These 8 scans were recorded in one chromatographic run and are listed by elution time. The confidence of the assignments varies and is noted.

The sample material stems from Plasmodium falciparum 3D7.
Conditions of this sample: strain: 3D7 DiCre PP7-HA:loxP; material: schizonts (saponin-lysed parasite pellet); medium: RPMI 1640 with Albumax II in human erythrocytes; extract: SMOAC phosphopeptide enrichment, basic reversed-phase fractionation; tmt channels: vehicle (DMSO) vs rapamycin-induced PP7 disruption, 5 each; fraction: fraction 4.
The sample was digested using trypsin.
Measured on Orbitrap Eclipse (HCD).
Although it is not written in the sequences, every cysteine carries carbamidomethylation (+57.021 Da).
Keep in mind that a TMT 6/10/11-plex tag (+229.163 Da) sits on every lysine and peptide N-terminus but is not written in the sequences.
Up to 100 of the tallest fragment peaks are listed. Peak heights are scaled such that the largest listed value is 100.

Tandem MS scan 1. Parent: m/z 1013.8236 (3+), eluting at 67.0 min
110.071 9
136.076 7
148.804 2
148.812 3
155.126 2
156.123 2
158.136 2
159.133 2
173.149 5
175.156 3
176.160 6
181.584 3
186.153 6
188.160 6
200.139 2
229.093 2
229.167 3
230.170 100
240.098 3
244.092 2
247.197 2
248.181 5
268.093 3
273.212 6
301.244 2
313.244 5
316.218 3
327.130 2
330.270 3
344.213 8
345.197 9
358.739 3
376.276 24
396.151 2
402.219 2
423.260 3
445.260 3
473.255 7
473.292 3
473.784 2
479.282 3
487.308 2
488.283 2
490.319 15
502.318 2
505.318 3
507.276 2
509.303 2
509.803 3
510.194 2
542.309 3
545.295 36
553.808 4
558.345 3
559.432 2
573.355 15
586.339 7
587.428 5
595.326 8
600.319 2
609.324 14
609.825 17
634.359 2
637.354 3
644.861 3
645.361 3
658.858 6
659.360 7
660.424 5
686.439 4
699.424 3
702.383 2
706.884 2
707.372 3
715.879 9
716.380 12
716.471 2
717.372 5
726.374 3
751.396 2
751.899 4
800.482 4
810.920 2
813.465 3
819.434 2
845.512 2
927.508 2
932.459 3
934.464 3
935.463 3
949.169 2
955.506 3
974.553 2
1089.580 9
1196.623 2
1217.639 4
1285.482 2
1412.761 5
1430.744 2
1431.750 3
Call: KEEEDQVNAY(+79.97)SSEQNIM(+15.99)NK 0.45; or KEEEDQVNAYSS(+79.97)EQNIM(+15.99)NK 0.30; or KEEEDQVNAYS(+79.97)SEQNIM(+15.99)NK 0.25
Organism: Plasmodium falciparum
Measured neutral mass: 3038.449 Da
Peak labels for the first candidate: whole tag = 230.170, b5++ = 545.295, y1 = 376.276, b6++ 13C = 609.825, y2 = 490.319, y3-CH4SO = 573.355, b6++ = 609.324, b8++ 13C = 716.380, b8++ = 715.879, b5 = 1089.580, imm(Y) = 136.076, b7++ 13C = 659.360, b7++ = 658.858, b1 = 587.428, b6 = 1217.639, y4-CH4SO = 686.439, y5-CH4SO = 800.482, b9++ 13C = 751.899, y3 = 637.354, y2-NH3 = 473.292, b8-NH3++ = 707.372, b8 13C = 1431.750, b3++ = 423.260, b2++ = 358.739, b8 = 1430.744, b3 = 845.512, b2 = 716.471, b9++ = 751.396, b6-H2O++ = 600.319, b4 = 974.553, a1 = 559.432

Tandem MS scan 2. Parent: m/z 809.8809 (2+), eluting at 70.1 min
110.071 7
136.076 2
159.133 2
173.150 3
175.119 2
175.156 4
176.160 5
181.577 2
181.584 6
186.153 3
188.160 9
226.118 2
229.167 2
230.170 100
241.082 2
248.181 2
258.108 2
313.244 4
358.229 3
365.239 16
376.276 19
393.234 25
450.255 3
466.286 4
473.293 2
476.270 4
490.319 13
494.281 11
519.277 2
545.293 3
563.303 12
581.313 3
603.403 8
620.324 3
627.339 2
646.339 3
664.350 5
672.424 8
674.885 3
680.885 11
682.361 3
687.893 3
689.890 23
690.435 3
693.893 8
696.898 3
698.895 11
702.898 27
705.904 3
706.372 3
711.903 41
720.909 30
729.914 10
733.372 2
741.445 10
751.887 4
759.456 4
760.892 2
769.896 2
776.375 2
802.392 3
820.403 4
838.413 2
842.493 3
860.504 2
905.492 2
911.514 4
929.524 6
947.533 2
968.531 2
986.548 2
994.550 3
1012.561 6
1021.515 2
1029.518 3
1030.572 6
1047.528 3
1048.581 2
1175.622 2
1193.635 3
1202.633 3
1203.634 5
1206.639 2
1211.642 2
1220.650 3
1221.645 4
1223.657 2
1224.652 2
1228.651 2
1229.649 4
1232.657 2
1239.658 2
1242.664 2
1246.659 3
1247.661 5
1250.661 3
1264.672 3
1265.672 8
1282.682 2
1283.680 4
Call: YTS(+79.97)TS(+79.97)SLNK 0.50; or YTS(+79.97)TSS(+79.97)LNK 0.20; or YTST(+79.97)S(+79.97)SLNK 0.15; or YTST(+79.97)SS(+79.97)LNK 0.05
Organism: Plasmodium falciparum
Measured neutral mass: 1617.747 Da
Peak labels for the first candidate: whole tag = 230.170, b1 = 393.234, y1 = 376.276, a1 = 365.239, y2 = 490.319, b3-H3PO4 = 563.303, b2 = 494.281, y4-H2O = 672.424, y3 = 603.403, b4-H3PO4 = 664.350, y5-H3PO4 = 759.456, a2 = 466.286, b2-H2O = 476.270, y4 = 690.435, y2-NH3 = 473.293, precursor-H3PO4++ = 760.892, y6-H3PO4 = 860.504, imm(Y) = 136.076

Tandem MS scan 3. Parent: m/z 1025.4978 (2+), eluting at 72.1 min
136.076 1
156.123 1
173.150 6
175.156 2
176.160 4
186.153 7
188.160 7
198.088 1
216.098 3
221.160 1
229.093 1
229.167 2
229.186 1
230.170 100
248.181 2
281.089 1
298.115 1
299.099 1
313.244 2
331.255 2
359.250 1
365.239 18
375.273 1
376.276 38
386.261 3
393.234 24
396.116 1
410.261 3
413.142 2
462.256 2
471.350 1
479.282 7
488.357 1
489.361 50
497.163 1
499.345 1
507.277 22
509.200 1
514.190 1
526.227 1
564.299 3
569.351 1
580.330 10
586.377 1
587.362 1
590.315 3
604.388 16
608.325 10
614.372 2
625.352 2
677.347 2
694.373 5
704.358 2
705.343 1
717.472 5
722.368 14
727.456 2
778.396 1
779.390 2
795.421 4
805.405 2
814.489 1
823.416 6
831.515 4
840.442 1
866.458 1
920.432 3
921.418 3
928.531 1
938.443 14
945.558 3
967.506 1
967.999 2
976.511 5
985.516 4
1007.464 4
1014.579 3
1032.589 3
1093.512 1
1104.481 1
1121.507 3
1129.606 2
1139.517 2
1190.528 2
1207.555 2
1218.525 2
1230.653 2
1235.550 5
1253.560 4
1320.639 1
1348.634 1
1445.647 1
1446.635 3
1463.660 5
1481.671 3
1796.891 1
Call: YNTNTDS(+79.97)NNIDIK 0.99
Theoretical neutral mass: 2048.9822 Da
Bond coverage: 12 of 12
Organism: Plasmodium falciparum
Measured neutral mass: 2048.981 Da
Peak labels: whole tag = 230.170, y2 = 489.361, y1 = 376.276, b1 = 393.234, b2 = 507.277, a1 = 365.239, y3 = 604.388, b6 = 938.443, b4 = 722.368, b3 = 608.325, a3 = 580.330, a2 = 479.282, b5 = 823.416, b9-H3PO4 = 1235.550, precursor-H3PO4++ = 976.511, b11-H3PO4 = 1463.660, y4 = 717.472, a4 = 694.373, a5 = 795.421, b7-H3PO4 = 1007.464, y5 = 831.515, y7-H3PO4 = 1014.579, b8-H3PO4 = 1121.507, b6-NH3 = 921.418, int NT = 216.098, b6-H2O = 920.432, b3-H2O = 590.315, y6 = 945.558, y8-H3PO4 = 1129.606, b4-H2O = 704.358, b5-H2O = 805.405, y9-H3PO4 = 1230.653, y5-NH3 = 814.489, b4-NH3 = 705.343, imm(Y) = 136.076, y1-NH3 = 359.250, y6-NH3 = 928.531, b10-H3PO4 = 1348.634, y3-NH3 = 587.362, y2-H2O = 471.350, y3-H2O = 586.377, int NT-H2O = 198.088, int NN = 229.093

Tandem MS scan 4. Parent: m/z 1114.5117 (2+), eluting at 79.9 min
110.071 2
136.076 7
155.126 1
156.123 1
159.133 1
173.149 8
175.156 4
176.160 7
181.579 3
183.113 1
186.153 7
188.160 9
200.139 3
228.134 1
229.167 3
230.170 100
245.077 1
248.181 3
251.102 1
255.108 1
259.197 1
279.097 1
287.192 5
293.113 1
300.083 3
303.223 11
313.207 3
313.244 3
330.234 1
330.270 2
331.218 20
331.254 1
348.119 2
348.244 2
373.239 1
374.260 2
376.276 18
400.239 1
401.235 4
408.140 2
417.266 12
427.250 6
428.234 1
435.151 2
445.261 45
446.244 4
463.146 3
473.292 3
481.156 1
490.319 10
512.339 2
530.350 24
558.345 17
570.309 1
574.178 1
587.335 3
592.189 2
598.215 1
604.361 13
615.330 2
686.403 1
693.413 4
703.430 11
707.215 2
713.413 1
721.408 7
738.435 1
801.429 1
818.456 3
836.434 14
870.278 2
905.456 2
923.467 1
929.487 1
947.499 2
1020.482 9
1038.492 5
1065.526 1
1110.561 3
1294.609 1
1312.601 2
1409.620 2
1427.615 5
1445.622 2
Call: TNIYDS(+79.97)DYEDVNNK 0.99
Theoretical neutral mass: 2227.0088 Da
Bond coverage: 12 of 13
Organism: Plasmodium falciparum
Measured neutral mass: 2227.009 Da
Peak labels: whole tag = 230.170, b2 = 445.261, a3 = 530.350, b1 = 331.218, y1 = 376.276, b3 = 558.345, b5 = 836.434, y3 = 604.361, a2 = 417.266, a1 = 303.223, y4 = 703.430, y2 = 490.319, b7-H3PO4 = 1020.482, imm(Y) = 136.076, b4 = 721.408, b2-H2O = 427.250, b10-H3PO4 = 1427.615, a4 = 693.413, y5 = 818.456, y2-NH3 = 473.292, y7 = 1110.561, y3-NH3 = 587.335, int NI-CO = 200.139, y6 = 947.499, b9-H3PO4 = 1312.601, int DYE = 408.140, b6-H3PO4 = 905.456, y9-H3PO4 = 1294.609, int YE = 293.113, precursor-H3PO4++ = 1065.526, int YD = 279.097, y4-NH3 = 686.403, int YD-CO = 251.102, y5-NH3 = 801.429, int ED = 245.077, b2-NH3 = 428.234, int NI = 228.134, y6-H2O = 929.487

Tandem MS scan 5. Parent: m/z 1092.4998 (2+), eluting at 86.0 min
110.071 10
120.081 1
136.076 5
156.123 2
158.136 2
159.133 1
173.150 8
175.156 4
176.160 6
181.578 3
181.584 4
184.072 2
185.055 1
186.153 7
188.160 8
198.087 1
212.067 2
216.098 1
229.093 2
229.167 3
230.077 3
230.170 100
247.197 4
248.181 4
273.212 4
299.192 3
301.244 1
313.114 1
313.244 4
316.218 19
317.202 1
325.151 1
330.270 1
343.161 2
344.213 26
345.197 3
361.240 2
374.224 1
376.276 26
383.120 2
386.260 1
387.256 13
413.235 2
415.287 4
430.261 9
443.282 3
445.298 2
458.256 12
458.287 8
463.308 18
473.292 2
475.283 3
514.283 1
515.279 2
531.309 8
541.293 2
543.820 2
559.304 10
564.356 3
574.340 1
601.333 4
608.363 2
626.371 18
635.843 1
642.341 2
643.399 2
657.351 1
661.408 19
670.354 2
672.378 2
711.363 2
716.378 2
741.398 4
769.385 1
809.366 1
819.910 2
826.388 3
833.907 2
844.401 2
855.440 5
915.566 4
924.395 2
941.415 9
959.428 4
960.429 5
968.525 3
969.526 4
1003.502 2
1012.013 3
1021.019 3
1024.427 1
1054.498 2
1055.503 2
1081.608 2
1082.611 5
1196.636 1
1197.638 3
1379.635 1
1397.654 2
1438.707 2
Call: NNTM(+15.99)S(+79.97)DDILNDYSK 0.95
Theoretical neutral mass: 2182.9859 Da
Bond coverage: 11 of 13
Organism: Plasmodium falciparum
Measured neutral mass: 2182.985 Da
Peak labels: whole tag = 230.170, b1 = 344.213, y1 = 376.276, a1 = 316.218, y2 = 463.308, y3 = 626.371, b2 = 458.256, b3 = 559.304, a2 = 430.261, a3 = 531.309, y5 = 855.440, imm(Y) = 136.076, y4 = 741.398, y6 = 968.525, y7 = 1081.608, y2-H2O = 445.298, b4-CH4SO = 642.341, b3-H2O = 541.293, int LND = 343.161, y3-H2O = 608.363, y8 = 1196.636

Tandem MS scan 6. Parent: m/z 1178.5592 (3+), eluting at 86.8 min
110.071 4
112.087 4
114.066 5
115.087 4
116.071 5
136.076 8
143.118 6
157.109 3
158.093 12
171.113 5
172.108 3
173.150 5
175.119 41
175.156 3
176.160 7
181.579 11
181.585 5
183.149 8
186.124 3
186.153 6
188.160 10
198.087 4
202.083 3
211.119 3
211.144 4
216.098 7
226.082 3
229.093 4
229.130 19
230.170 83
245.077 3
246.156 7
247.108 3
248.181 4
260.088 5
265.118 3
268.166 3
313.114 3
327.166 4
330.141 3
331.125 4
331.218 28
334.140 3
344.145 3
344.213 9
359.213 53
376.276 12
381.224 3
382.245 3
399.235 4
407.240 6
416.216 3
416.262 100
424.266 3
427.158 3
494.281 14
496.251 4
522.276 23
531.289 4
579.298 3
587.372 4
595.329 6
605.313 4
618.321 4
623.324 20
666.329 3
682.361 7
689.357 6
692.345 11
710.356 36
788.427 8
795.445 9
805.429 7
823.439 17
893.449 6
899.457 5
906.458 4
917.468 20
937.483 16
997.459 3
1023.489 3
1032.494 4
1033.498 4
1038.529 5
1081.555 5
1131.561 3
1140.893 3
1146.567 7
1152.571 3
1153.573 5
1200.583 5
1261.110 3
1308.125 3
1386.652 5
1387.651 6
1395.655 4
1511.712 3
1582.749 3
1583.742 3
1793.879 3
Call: EYTSINTNNSSSVPLGRGES(+79.97)VDEVASDGIAR 0.90
Theoretical neutral mass: 3532.6522 Da
Bond coverage: 18 of 30
Organism: Plasmodium falciparum
Measured neutral mass: 3532.656 Da
Peak labels: y4 = 416.262, whole tag = 230.170, b1 = 359.213, y1 = 175.119, b4 = 710.356, a1 = 331.218, b2 = 522.276, y9 = 917.468, b3 = 623.324, y2-NH3 = 229.130, b5 = 823.439, b6 = 937.483, a2 = 494.281, y1-NH3 = 158.093, b4-H2O = 692.345, a5 = 795.445, y8 = 788.427, int PL-CO = 183.149, imm(Y) = 136.076, int NT = 216.098, y2 = 246.156, b5-H2O = 805.429, a4 = 682.361, int LG-CO = 143.118, y14-H3PO4 13C = 1387.651, a3 = 595.329, y7 = 689.357, int LG = 171.113, int SDG = 260.088, y9-H2O = 899.457, b7 = 1038.529, y12-H3PO4 = 1200.583, y14-H3PO4 = 1386.652, y4-NH3 = 399.235, b3-H2O = 605.313, y5 = 531.289, y10 13C = 1033.498, int ASDG = 331.125, int NN = 229.093, imm(R-NH3) = 112.087, y6 = 618.321, int NT-H2O = 198.087, int PL = 211.144, y10 = 1032.494, y11 = 1131.561, int NS = 202.083, int YT-H2O = 247.108, int PLG = 268.166, int DE = 245.077, b8 = 1152.571, y1-H2O = 157.109, int PLGR = 424.266, int YT = 265.118, int TSIN = 416.216, int NTN = 330.141, int VDE = 344.145

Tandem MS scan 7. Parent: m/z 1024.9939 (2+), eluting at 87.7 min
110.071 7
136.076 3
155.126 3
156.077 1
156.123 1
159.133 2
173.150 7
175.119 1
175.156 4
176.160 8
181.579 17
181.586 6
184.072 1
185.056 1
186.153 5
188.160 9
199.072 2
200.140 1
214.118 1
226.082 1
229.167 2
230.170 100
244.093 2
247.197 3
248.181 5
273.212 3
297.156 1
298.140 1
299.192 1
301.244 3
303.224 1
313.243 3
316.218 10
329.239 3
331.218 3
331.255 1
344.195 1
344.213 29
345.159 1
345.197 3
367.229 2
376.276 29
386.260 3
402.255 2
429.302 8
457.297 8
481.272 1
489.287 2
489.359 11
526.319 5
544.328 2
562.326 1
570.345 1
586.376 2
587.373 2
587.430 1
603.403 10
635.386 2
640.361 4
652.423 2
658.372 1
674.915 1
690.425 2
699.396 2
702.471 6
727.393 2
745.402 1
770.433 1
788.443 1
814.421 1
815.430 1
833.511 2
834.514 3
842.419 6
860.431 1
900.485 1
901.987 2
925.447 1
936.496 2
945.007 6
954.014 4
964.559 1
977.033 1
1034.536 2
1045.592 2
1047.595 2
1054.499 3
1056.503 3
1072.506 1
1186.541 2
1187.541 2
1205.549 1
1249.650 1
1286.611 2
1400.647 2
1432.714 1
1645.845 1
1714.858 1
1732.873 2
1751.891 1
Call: NISNS(+79.97)DM(+15.99)EMVNLK 0.95
Theoretical neutral mass: 2047.9725 Da
Bond coverage: 9 of 12
Organism: Plasmodium falciparum
Measured neutral mass: 2047.973 Da
Peak labels: whole tag = 230.170, b1 = 344.213, y1 = 376.276, y2 = 489.359, y3 = 603.403, a1 = 316.218, a2 = 429.302, b2 = 457.297, b6-H3PO4 = 842.419, y4 = 702.471, b3-H2O = 526.319, b4-H2O = 640.361, y7-CH4SO = 1045.592, y5 = 833.511, b5-H3PO4 = 727.393, b3 = 544.328, y3-NH3 = 586.376, b4 = 658.372, int MVN = 345.159

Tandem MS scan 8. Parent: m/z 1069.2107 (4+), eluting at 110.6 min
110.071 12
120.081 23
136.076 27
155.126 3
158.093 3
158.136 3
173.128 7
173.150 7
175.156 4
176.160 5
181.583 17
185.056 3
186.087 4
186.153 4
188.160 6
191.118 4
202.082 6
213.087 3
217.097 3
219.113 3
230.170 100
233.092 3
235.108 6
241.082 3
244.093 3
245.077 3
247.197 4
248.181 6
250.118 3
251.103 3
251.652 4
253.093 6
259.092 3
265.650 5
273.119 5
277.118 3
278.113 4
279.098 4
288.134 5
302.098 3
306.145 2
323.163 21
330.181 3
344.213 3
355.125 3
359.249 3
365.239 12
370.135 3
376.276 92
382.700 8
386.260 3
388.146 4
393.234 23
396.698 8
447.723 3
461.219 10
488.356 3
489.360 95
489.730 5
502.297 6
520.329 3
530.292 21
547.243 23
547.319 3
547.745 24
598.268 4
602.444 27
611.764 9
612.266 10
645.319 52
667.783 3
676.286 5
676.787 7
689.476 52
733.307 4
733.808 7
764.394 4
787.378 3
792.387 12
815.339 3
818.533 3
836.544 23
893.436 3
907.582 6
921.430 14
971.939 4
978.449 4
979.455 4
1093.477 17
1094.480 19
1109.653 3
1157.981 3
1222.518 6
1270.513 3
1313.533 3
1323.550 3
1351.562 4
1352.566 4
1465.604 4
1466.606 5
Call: YHDFEGDEENYNTSERDENS(+79.97)M(+15.99)YDSNAFSIIK 0.30; or YHDFEGDEENYNTS(+79.97)ERDENSM(+15.99)YDSNAFSIIK 0.25; or YHDFEGDEENYNTSERDENSM(+15.99)YDS(+79.97)NAFSIIK 0.25; or YHDFEGDEENYNT(+79.97)SERDENSM(+15.99)YDSNAFSIIK 0.15
Organism: Plasmodium falciparum
Measured neutral mass: 4272.814 Da
Peak labels for the first candidate: whole tag = 230.170, y2 = 489.360, y1 = 376.276, y4 = 689.476, b3 = 645.319, y3 = 602.444, imm(Y) = 136.076, b7++ 13C = 547.745, b7++ = 547.243, imm(F) = 120.081, y5 = 836.544, b1 = 393.234, b3++ = 323.163, b2 = 530.292, b7 13C = 1094.480, b7 = 1093.477, b5 = 921.430, a1 = 365.239, b4 = 792.387, imm(H) = 110.071, b8++ 13C = 612.266, b5++ = 461.219, b8++ = 611.764, b4++ = 396.698, b10++ 13C = 733.808, b9++ 13C = 676.787, a2 = 502.297, y6 = 907.582, int HD = 253.093, b8 = 1222.518, int FS = 235.108, int SN = 202.082, b6++ = 489.730, int AFS-H2O = 288.134, int SNA = 273.119, b2++ = 265.650, b10 13C = 1466.606, b9++ = 676.286, int NA = 186.087, b10++ = 733.307, b9 13C = 1352.566, int YD = 279.098, int DSNA = 388.146, b6 13C = 979.455, int NY = 278.113, b10 = 1465.604, b9 = 1351.562, int AF-CO = 191.118, b6 = 978.449, a4 = 764.394, int EE-H2O = 241.082, y1-NH3 = 359.249, int EE = 259.092, int DE = 245.077, int NA-CO = 158.093, int NY-CO = 250.118, int EN = 244.093, int FE = 277.118, a5 = 893.436, int YD-CO = 251.103, y5-H2O = 818.533, int AF = 219.113, int FS-H2O = 217.097, int EGD = 302.098, int AFS = 306.145